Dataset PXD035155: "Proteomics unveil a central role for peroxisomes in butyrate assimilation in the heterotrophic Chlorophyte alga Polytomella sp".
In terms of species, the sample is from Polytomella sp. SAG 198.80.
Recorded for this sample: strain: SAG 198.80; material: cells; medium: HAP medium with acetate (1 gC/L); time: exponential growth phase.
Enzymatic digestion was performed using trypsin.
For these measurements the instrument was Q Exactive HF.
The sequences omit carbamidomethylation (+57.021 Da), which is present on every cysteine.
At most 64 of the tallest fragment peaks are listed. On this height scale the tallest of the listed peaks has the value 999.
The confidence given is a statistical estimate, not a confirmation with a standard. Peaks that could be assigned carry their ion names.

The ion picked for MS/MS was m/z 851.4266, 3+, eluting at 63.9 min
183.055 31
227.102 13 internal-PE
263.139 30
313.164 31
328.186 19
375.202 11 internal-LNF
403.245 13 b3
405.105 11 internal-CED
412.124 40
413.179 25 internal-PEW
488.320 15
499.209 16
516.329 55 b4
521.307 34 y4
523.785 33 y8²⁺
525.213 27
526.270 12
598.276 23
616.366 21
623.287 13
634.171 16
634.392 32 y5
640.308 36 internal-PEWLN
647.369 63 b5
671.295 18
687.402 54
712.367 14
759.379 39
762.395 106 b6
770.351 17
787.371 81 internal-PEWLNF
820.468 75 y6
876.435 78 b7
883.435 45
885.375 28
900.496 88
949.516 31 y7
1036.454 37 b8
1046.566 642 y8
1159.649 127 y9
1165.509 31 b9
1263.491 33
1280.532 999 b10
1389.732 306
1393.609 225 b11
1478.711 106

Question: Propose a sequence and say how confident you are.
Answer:
1. RVFIMDNCEDIIPEWLNFIK (almost certain)